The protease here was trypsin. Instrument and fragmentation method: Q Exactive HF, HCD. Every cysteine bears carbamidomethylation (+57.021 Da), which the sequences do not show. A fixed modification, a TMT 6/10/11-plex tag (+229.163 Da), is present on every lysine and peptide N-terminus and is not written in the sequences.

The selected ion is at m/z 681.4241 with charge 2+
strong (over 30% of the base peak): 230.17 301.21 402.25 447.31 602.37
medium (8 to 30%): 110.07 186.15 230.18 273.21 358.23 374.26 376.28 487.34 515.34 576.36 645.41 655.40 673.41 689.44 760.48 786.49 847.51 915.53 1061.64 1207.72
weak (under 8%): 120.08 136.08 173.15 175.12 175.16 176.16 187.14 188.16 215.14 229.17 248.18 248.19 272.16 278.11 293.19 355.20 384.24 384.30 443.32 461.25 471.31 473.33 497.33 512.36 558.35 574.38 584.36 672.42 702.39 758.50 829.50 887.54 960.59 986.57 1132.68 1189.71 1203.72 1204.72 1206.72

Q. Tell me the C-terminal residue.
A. That is lysine (K).

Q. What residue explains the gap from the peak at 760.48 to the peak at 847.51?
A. A residue mass of 87.03, that of serine (S), matches the observed gap of 87.03.

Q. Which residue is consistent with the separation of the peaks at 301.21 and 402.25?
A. A gap of 101.04 fits threonine (T), residue mass 101.05.

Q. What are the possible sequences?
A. ATISALEAK - 99%

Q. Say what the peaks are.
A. 187.14 (TI-CO internal), 215.14 (TI internal), 230.17 (whole tag), 272.16 (ISA internal), 273.21 (a1), 301.21 (b1), 374.26 (a2), 376.28 (y1), 384.24 (b2-H2O), 402.25 (b2), 447.31 (y2), 487.34 (a3), 497.33 (b3-H2O), 515.34 (b3), 558.35 (y3-H2O), 574.38 (a4), 576.36 (y3), 584.36 (b4-H2O), 602.37 (b4), 645.41 (a5), 655.40 (b5-H2O), 672.42 (parent-H2O 2+), 673.41 (b5), 689.44 (y4), 758.50 (a6), 760.48 (y5), 786.49 (b6), 829.50 (y6-H2O), 847.51 (y6), 887.54 (a7), 915.53 (b7), 960.59 (y7), 986.57 (b8), 1061.64 (y8)

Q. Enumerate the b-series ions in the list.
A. b1, b2, b3, b4, b5, b6, b7 and b8.

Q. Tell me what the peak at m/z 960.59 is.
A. m/z: 960.59 | Ion: y7 | Description: the last 7 residues (ISALEAK), charge 1+